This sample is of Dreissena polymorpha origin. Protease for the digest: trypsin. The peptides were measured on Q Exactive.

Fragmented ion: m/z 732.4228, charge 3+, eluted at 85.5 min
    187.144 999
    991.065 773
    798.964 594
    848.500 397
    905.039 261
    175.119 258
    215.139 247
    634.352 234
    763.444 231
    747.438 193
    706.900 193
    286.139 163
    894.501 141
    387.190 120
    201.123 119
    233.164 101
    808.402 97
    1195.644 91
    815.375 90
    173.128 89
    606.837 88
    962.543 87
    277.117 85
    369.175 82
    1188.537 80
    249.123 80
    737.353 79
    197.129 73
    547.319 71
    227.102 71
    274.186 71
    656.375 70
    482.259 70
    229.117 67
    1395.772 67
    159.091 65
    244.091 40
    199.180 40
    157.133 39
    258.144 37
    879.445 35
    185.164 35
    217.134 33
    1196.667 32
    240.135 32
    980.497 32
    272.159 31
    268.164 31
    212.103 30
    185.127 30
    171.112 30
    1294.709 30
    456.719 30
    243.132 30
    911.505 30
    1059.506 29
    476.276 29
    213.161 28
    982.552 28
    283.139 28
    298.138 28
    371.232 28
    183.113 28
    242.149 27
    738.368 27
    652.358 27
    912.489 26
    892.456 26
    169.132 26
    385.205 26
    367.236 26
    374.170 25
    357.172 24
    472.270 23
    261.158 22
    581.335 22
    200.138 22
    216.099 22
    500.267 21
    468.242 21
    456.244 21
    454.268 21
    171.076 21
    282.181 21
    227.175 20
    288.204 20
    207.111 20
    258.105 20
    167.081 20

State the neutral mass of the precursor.
Neutral mass: 2194.247 Da; formula: (m/z − 1.00728) × 3.

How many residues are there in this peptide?
21 amino acid residues.

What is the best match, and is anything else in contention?
TLGDLVALTVGNLGENIALRR
Conf.: confident
Not ruled out: -

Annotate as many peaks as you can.
a2 187.144
y19²⁺ 991.065
y15²⁺ 798.964
y16²⁺ 848.500
y17²⁺ 905.039
y1 175.119
b2 215.139
y14²⁺ 763.444
y13²⁺ 706.900
internal-LGD 286.139
b4 387.190
internal-TV 201.123
y11-NH3 1195.644
internal-TV-CO 173.128
y11²⁺ 606.837
y18²⁺ 962.543
b4-H2O 369.175
b2-H2O 197.129
y12²⁺ 656.375
b5-H2O 482.259
internal-DL 229.117
y13-NH3 1395.772
internal-EN 244.091
internal-AL-CO 157.133
internal-TVG 258.144
internal-LV-CO 185.164
internal-TVG-H2O 240.135
b3 272.159
internal-AL 185.127
internal-LG 171.112
y12-NH3 1294.709
y8-NH3 911.505
internal-LV 213.161
y19-NH3²⁺ 982.552
internal-TV-H2O 183.113
b7-H2O 652.358
internal-GDLV 385.205
b6-H2O 581.335
internal-EN-CO 216.099
b5 500.267

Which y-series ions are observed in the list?
y1, y11, y12, y13, y14, y15, y16, y17, y18 and y19.

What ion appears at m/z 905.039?
Identity of m/z 905.039: y17²⁺ - the last 17 residues (LVALTVGNLGENIALRR), charge 2+.